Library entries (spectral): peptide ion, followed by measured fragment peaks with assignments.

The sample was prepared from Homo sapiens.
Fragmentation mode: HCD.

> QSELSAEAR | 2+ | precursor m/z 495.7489
[110.072, 11]
[120.081, 11]
[136.077, 7]
[155.118, 6]
[170.093, 6]
[171.077, 9]
[175.120, 17] y(1)
[198.088, 12] b(2)-H2O
[199.073, 9] b(2)-NH3
[201.124, 8] int LS
[203.122, 11]
[216.099, 6] b(2)
[221.129, 24]
[225.099, 11]
[231.117, 8]
[246.157, 41] y(2)
[249.124, 13]
[267.135, 19]
[284.011, 8]
[289.164, 8]
[327.131, 7] b(3)-H2O
[328.112, 8] b(3)-NH3
[375.198, 14] y(3)
[380.165, 7]
[383.167, 9]
[446.238, 32] y(4)
[454.973, 17]
[455.968, 8]
[465.959, 9]
[477.243, 6]
[477.825, 8]
[486.742, 48] prec-H2O++
[533.270, 100] y(5)
[609.334, 9]
[646.354, 45] y(6)
[678.363, 7]
[757.386, 7] y(7)-H2O
[775.398, 25] y(7)
[777.427, 9]
[862.424, 12] y(8)
Chance of being right: 0.99

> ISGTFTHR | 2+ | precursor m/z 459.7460
[110.073, 27] Imm-H
[120.083, 34] Imm-F
[129.104, 42]
[130.088, 10]
[136.078, 14]
[143.120, 100]
[145.099, 12]
[147.115, 14]
[167.058, 9]
[171.115, 32]
[173.095, 9]
[173.131, 10] a(2)
[175.121, 33] y(1)
[193.100, 9]
[197.131, 21]
[201.126, 14] b(2)
[215.142, 46]
[225.046, 15]
[239.098, 14]
[243.138, 5]
[260.200, 5]
[284.143, 11]
[299.066, 14]
[300.158, 8]
[312.183, 12] y(2)
[346.189, 10]
[352.983, 10]
[391.240, 9]
[403.207, 9] y(7)++
[413.229, 27] y(3)
[560.301, 31] y(4)
[602.306, 9]
[653.383, 17]
[661.352, 14] y(5)
[718.371, 40] y(6)
[782.432, 12]
[787.384, 15] y(7)-H2O
[788.374, 6] y(7)-NH3
[805.405, 95] y(7)
[829.496, 13]
Chance of being right: 0.99

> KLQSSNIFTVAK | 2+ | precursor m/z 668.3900
[110.073, 6]
[120.083, 26] Imm-F
[129.104, 100] y(1)-H2O
[130.088, 12] y(1)-NH3
[136.077, 9]
[147.115, 29] y(1)
[173.130, 5]
[175.121, 12]
[197.167, 10]
[200.142, 4] y(2)-H2O
[201.125, 9] y(2)-NH3
[218.153, 44] y(2)
[223.110, 5]
[242.189, 11] b(2)
[317.222, 15] y(3)
[352.238, 5] b(3)-H2O
[355.075, 5]
[359.032, 28]
[361.031, 5]
[370.250, 11] b(3)
[418.269, 16] y(4)
[430.093, 9]
[565.341, 14] y(5)
[658.360, 9] b(6)
[661.373, 5]
[708.337, 12]
[709.444, 5]
[734.408, 5]
[771.439, 17] b(7)
[879.505, 10] y(8)
[918.506, 5] b(8)
[966.539, 32] y(9)
[1001.555, 5] b(9)-H2O
[1002.550, 13] b(9)-NH3
[1019.552, 13] b(9)
[1077.571, 9] y(10)-NH3
[1094.607, 26] y(10)
[1095.596, 15]
[1118.633, 5] b(10)
[1207.678, 17] y(11)
Chance of being right: 0.99

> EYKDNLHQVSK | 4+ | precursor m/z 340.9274
[110.072, 22] Imm-H
[129.103, 100] y(1)-H2O
[130.087, 19] y(1)-NH3
[136.076, 33] Imm-Y
[147.113, 21] y(1)
[183.113, 7]
[198.124, 7]
[199.108, 9]
[200.140, 5]
[202.087, 7]
[202.103, 6] b(3)-H2O++
[216.135, 15] y(2)-H2O
[234.145, 45] y(2)
[244.167, 11]
[247.108, 66]
[251.151, 17] int LH
[266.125, 9] int HQ
[275.104, 9] b(2)-H2O
[282.152, 9]
[285.122, 10]
[295.140, 5]
[299.670, 29] y(5)++
[302.160, 6]
[323.409, 6]
[333.215, 11] y(3)
[347.697, 6] y(6)-NH3++
[356.212, 18] y(6)++
[361.205, 5]
[404.719, 6] y(7)-NH3++
[410.194, 7]
[443.262, 9] y(4)-H2O
[444.247, 21] y(4)-NH3
[461.273, 17] y(4)
[462.223, 5]
[497.224, 7]
[500.215, 9]
[518.225, 32] b(4)-H2O
[598.332, 12] y(5)
[615.244, 12]
[632.270, 10] b(5)-H2O
Chance of being right: 0.99